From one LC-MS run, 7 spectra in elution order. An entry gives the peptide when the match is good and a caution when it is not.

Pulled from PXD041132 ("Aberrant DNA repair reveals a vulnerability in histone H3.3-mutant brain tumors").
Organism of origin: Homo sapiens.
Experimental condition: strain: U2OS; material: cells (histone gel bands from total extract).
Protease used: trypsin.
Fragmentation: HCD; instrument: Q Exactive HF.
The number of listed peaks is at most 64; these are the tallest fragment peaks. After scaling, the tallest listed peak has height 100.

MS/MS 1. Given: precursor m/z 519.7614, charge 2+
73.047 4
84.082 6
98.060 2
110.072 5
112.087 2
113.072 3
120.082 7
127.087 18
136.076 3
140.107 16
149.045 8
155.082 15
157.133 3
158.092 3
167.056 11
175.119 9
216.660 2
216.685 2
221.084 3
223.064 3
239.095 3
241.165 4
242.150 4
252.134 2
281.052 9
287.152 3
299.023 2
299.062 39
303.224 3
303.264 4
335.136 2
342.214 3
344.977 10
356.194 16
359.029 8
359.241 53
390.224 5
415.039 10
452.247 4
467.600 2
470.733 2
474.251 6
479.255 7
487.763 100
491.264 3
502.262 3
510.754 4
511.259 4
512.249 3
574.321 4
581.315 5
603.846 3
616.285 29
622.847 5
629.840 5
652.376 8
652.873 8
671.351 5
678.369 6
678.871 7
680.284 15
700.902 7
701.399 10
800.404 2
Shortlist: no peptide assigned

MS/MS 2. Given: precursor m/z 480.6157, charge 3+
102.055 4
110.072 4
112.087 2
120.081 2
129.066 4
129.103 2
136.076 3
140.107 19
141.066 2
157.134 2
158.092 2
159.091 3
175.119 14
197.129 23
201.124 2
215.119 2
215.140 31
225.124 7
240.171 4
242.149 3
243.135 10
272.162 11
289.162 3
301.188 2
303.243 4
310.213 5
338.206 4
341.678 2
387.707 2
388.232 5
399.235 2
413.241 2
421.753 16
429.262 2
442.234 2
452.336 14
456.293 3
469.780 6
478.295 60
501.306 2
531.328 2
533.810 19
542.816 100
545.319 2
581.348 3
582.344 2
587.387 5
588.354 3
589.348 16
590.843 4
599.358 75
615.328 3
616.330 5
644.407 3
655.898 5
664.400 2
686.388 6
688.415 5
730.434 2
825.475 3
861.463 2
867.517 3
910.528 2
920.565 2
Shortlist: {"ELIELRNK(prop)VNR": "fairly confident, 85%"}
Matched intensity: 66%; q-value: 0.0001; Taxon: Homo sapiens
Peaks accounted for:
102.055 4 a1
110.072 4 ?
112.087 2 immonium R-NH3
120.081 2 ?
129.066 4 ?
129.103 2 ?
136.076 3 ?
140.107 19 ?
141.066 2 ?
157.134 2 ?
158.092 2 y1-NH3
159.091 3 ?
175.119 14 y1
197.129 23 ?
201.124 2 ?
215.119 2 ?
215.140 31 a2
225.124 7 b2-H2O
240.171 4 ?
242.149 3 ?
243.135 10 b2
272.162 11 ?
289.162 3 y2
301.188 2 ?
303.243 4 ?
310.213 5 ?
338.206 4 b3-H2O
341.678 2 ?
387.707 2 ?
388.232 5 y3
399.235 2 internal ELR
413.241 2 y6-NH3 2+
421.753 16 y6 2+
429.262 2 ?
442.234 2 ?
452.336 14 ?
456.293 3 ?
469.780 6 y7-NH3 2+
478.295 60 y7 2+
501.306 2 ?
531.328 2 ?
533.810 19 y8-H2O 2+
542.816 100 y8 2+
545.319 2 ?
581.348 3 ?
582.344 2 ?
587.387 5 ?
588.354 3 ?
589.348 16 ?
590.843 4 y9-NH3 2+
599.358 75 y9 2+
615.328 3 ?
616.330 5 ?
644.407 3 ?
655.898 5 y10 2+
664.400 2 ?
686.388 6 ?
688.415 5 ?
730.434 2 ?
825.475 3 y6-NH3
861.463 2 ?
867.517 3 ?
910.528 2 ?
920.565 2 ?

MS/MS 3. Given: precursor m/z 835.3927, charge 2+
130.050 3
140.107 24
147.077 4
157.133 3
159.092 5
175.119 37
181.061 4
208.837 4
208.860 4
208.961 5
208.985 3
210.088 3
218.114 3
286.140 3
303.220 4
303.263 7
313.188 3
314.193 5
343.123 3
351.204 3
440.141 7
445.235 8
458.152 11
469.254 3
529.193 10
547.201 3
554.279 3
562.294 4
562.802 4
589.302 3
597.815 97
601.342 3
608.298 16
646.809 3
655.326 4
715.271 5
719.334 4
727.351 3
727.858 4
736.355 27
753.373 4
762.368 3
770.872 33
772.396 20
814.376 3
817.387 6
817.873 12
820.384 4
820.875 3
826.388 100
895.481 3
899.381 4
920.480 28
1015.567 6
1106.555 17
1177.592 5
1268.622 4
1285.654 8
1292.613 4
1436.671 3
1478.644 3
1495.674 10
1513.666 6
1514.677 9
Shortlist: {"ESGSDAWK(prop)QYMRR": "fairly confident, 90%"}
Matched intensity: 72%; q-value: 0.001; Taxon: Homo sapiens
Peaks accounted for:
130.050 3 ?
140.107 24 ?
147.077 4 ?
157.133 3 ?
159.092 5 immonium W
175.119 37 y1
181.061 4 ?
208.837 4 ?
208.860 4 ?
208.961 5 ?
208.985 3 ?
210.088 3 ?
218.114 3 ?
286.140 3 ?
303.220 4 ?
303.263 7 ?
313.188 3 internal K(prop)Q
314.193 5 y2-NH3
343.123 3 b4-H2O
351.204 3 ?
440.141 7 ?
445.235 8 y3-NH3
458.152 11 b5-H2O
469.254 3 y6 2+
529.193 10 b6-H2O
547.201 3 b6
554.279 3 ?
562.294 4 y7 2+
562.802 4 ?
589.302 3 y8-NH3 2+
597.815 97 y8 2+
601.342 3 ?
608.298 16 y4-NH3
646.809 3 y9-NH3 2+
655.326 4 y9 2+
715.271 5 b7-H2O
719.334 4 ?
727.351 3 y11 2+
727.858 4 y11 2+ isotope
736.355 27 y5-NH3
753.373 4 y5
762.368 3 y12-NH3 2+
770.872 33 y12 2+
772.396 20 ?
814.376 3 ?
817.387 6 ?
817.873 12 ?
820.384 4 ?
820.875 3 ?
826.388 100 parent-H2O 2+
895.481 3 ?
899.381 4 b8-H2O
920.480 28 y6-NH3
1015.567 6 ?
1106.555 17 y7-NH3
1177.592 5 y8-NH3
1268.622 4 ?
1285.654 8 ?
1292.613 4 y9-NH3
1436.671 3 y11-NH3
1478.644 3 b12-NH3
1495.674 10 b12
1513.666 6 ?
1514.677 9 ?

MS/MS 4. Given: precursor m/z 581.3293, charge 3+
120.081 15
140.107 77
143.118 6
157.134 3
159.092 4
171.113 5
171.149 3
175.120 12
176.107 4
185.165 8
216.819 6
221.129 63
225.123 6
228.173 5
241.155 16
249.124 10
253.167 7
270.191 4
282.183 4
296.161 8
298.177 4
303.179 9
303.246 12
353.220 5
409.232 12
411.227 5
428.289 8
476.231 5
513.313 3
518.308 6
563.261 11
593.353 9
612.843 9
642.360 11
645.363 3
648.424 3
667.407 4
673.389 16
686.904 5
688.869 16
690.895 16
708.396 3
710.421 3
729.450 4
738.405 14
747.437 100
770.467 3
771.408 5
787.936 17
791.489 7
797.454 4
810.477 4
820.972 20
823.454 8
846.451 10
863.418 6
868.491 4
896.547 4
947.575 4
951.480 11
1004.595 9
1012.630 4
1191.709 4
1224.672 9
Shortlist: {"TFLRPPK(prop)VK(prop)MEQR": "fairly confident, 85%"}
Matched intensity: 44%; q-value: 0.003; Taxon: Homo sapiens
Peaks accounted for:
120.081 15 immonium F
140.107 77 ?
143.118 6 ?
157.134 3 ?
159.092 4 ?
171.113 5 ?
171.149 3 ?
175.120 12 y1
176.107 4 ?
185.165 8 ?
216.819 6 ?
221.129 63 a2
225.123 6 ?
228.173 5 ?
241.155 16 ?
249.124 10 b2
253.167 7 ?
270.191 4 internal LR
282.183 4 internal PK(prop)
296.161 8 ?
298.177 4 ?
303.179 9 y2
303.246 12 ?
353.220 5 ?
409.232 12 ?
411.227 5 ?
428.289 8 ?
476.231 5 ?
513.313 3 ?
518.308 6 b4
563.261 11 y4
593.353 9 ?
612.843 9 y9 2+
642.360 11 ?
645.363 3 ?
648.424 3 ?
667.407 4 ?
673.389 16 ?
686.904 5 ?
688.869 16 ?
690.895 16 y10 2+
708.396 3 ?
710.421 3 ?
729.450 4 ?
738.405 14 ?
747.437 100 y11 2+
770.467 3 ?
771.408 5 ?
787.936 17 ?
791.489 7 ?
797.454 4 ?
810.477 4 ?
820.972 20 y12 2+
823.454 8 ?
846.451 10 y6
863.418 6 ?
868.491 4 ?
896.547 4 b7
947.575 4 ?
951.480 11 ?
1004.595 9 ?
1012.630 4 ?
1191.709 4 ?
1224.672 9 y9

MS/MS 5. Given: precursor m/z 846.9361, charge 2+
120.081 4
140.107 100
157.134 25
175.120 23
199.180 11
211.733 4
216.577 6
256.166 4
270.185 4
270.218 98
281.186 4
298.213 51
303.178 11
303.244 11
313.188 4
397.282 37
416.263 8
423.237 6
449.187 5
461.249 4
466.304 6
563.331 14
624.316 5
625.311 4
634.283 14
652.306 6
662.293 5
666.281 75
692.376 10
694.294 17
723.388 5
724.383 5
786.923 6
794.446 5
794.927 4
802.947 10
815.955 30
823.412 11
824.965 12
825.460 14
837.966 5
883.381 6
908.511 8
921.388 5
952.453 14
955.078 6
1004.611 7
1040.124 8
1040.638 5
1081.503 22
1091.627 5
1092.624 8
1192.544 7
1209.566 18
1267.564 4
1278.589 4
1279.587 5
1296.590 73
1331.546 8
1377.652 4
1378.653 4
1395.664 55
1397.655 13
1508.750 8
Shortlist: {"K(prop)LVSQEEMEFIQR": "fairly confident, 90%"}
Matched intensity: 53%; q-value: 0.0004; Taxon: Homo sapiens
Peaks accounted for:
120.081 4 immonium F
140.107 100 ?
157.134 25 a1
175.120 23 y1
199.180 11 ?
211.733 4 ?
216.577 6 ?
256.166 4 ?
270.185 4 ?
270.218 98 a2
281.186 4 b2-NH3
298.213 51 b2
303.178 11 y2
303.244 11 ?
313.188 4 ?
397.282 37 b3
416.263 8 y3
423.237 6 ?
449.187 5 ?
461.249 4 ?
466.304 6 b4-H2O
563.331 14 y4
624.316 5 ?
625.311 4 ?
634.283 14 ?
652.306 6 ?
662.293 5 ?
666.281 75 ?
692.376 10 y5
694.294 17 ?
723.388 5 ?
724.383 5 b6-NH3
786.923 6 ?
794.446 5 ?
794.927 4 ?
802.947 10 ?
815.955 30 ?
823.412 11 y6
824.965 12 ?
825.460 14 ?
837.966 5 ?
883.381 6 ?
908.511 8 ?
921.388 5 ?
952.453 14 y7
955.078 6 ?
1004.611 7 ?
1040.124 8 ?
1040.638 5 ?
1081.503 22 y8
1091.627 5 ?
1092.624 8 ?
1192.544 7 y9-NH3
1209.566 18 y9
1267.564 4 ?
1278.589 4 y10-H2O
1279.587 5 y10-H2O isotope
1296.590 73 y10
1331.546 8 ?
1377.652 4 y11-H2O
1378.653 4 y11-H2O isotope
1395.664 55 y11
1397.655 13 ?
1508.750 8 y12

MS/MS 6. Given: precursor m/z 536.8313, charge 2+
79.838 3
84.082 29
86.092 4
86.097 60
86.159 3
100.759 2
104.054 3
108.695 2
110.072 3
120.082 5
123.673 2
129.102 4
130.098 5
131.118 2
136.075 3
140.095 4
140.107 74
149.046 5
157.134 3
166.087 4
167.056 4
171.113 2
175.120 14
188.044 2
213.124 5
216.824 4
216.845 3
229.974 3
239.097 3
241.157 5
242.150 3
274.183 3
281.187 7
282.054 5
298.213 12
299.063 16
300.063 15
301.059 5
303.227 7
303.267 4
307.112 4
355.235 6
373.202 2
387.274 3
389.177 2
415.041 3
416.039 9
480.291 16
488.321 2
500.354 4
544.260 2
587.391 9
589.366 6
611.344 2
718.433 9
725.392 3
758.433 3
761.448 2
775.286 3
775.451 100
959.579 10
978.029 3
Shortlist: {"LK(prop)GMSLLVR": "fairly confident, 90%"}
Matched intensity: 48%; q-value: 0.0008
Peaks accounted for:
79.838 3 ?
84.082 29 ?
86.092 4 ?
86.097 60 immonium L/I
86.159 3 ?
100.759 2 ?
104.054 3 immonium M
108.695 2 ?
110.072 3 ?
120.082 5 ?
123.673 2 ?
129.102 4 ?
130.098 5 ?
131.118 2 ?
136.075 3 ?
140.095 4 ?
140.107 74 ?
149.046 5 ?
157.134 3 ?
166.087 4 ?
167.056 4 ?
171.113 2 ?
175.120 14 y1
188.044 2 ?
213.124 5 ?
216.824 4 ?
216.845 3 ?
229.974 3 ?
239.097 3 ?
241.157 5 ?
242.150 3 internal K(prop)G
274.183 3 y2
281.187 7 b2-NH3
282.054 5 ?
298.213 12 b2
299.063 16 ?
300.063 15 ?
301.059 5 ?
303.227 7 ?
303.267 4 ?
307.112 4 ?
355.235 6 b3
373.202 2 ?
387.274 3 y3
389.177 2 ?
415.041 3 ?
416.039 9 ?
480.291 16 y8 2+
488.321 2 ?
500.354 4 y4
544.260 2 ?
587.391 9 y5
589.366 6 ?
611.344 2 ?
718.433 9 y6
725.392 3 ?
758.433 3 y7-NH3
761.448 2 ?
775.286 3 ?
775.451 100 y7
959.579 10 y8
978.029 3 ?

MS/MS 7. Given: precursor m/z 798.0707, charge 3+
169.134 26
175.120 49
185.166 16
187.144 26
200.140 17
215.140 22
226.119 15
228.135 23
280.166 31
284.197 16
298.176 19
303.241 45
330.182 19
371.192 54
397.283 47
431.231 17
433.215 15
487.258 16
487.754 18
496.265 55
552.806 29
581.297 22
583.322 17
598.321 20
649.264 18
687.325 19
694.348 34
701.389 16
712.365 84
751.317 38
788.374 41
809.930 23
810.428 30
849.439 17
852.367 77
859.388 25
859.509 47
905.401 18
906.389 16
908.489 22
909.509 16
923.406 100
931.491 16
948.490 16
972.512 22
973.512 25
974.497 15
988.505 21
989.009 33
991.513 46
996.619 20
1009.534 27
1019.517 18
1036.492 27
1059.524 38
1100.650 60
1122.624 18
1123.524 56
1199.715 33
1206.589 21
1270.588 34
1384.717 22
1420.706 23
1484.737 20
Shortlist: {"QVEGK(prop)NPVTIFSLATNEM(ox)WR": "fairly confident, 85%"}
Matched intensity: 58%; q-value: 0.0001; Taxon: Homo sapiens
Peaks accounted for:
169.134 26 ?
175.120 49 y1
185.166 16 ?
187.144 26 internal TI-CO
200.140 17 a2
215.140 22 internal TI
226.119 15 ?
228.135 23 b2
280.166 31 internal PVT-H2O
284.197 16 ?
298.176 19 internal PVT
303.241 45 ?
330.182 19 ?
371.192 54 internal EGK(prop)
397.283 47 ?
431.231 17 ?
433.215 15 ?
487.258 16 ?
487.754 18 ?
496.265 55 b9-H2O 2+
552.806 29 b10-H2O 2+
581.297 22 b5-NH3
583.322 17 ?
598.321 20 b5
649.264 18 ?
687.325 19 y5-CH4SO
694.348 34 b6-H2O
701.389 16 ?
712.365 84 b6
751.317 38 y5
788.374 41 y6-CH4SO
809.930 23 ?
810.428 30 ?
849.439 17 ?
852.367 77 y6
859.388 25 ?
859.509 47 ?
905.401 18 y7-H2O
906.389 16 y7-NH3
908.489 22 b8
909.509 16 ?
923.406 100 y7
931.491 16 ?
948.490 16 ?
972.512 22 ?
973.512 25 ?
974.497 15 ?
988.505 21 ?
989.009 33 ?
991.513 46 b9-H2O
996.619 20 ?
1009.534 27 b9
1019.517 18 ?
1036.492 27 y8
1059.524 38 y9-CH4SO
1100.650 60 ?
1122.624 18 b10
1123.524 56 y9
1199.715 33 ?
1206.589 21 y10-CH4SO
1270.588 34 y10
1384.717 22 ?
1420.706 23 ?
1484.737 20 y12